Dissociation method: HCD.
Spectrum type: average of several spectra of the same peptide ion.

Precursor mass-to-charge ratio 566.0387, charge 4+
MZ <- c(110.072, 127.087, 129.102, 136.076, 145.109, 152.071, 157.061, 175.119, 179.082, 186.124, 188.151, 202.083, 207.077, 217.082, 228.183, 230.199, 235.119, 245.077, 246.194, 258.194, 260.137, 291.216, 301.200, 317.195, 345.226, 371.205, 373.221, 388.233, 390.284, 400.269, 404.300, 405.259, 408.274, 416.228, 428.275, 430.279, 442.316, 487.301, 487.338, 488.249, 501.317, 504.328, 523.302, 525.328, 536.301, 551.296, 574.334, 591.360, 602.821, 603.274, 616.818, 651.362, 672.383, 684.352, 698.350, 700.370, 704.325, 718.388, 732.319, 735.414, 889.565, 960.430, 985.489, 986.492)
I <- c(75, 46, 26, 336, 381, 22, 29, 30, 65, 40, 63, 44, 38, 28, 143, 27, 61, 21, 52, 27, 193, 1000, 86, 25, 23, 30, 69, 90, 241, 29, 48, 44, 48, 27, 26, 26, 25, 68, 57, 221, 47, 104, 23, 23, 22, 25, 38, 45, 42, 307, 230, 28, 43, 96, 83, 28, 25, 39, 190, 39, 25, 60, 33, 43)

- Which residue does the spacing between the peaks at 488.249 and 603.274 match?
  Measured gap 115.025 versus residue mass 115.027: a match to aspartate (D).

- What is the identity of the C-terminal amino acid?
  Lysine, written K.

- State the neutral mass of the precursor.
  2260.126 Da, calculated as (m/z − 1.00728) × 4.

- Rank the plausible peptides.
  1) (+144.10)-DLDDELDK(+144.10)YMGSSNVK(+144.10) - high

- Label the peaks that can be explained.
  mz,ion
291.216,y1
390.284,y2
504.328,y3
591.360,y4
735.414,y6
651.362,y9^2
260.137,b1
373.221,b2
488.249,b3
603.274,b4
732.319,b5
960.430,b7
616.818,b8^2
698.350,b9^2
487.301,y3-NH3
574.334,y4-NH3
718.388,y6-NH3
345.226,a2
704.325,a5
202.083,internal SN
217.082,internal DE-CO
245.077,internal DE
388.233,internal DK(+144.10)
501.317,internal LDK(+144.10)
551.296,internal DK(+144.10)Y
136.076,immonium Y
145.109,whole tag

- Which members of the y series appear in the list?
  y1, y2, y3, y4, y6 and y9.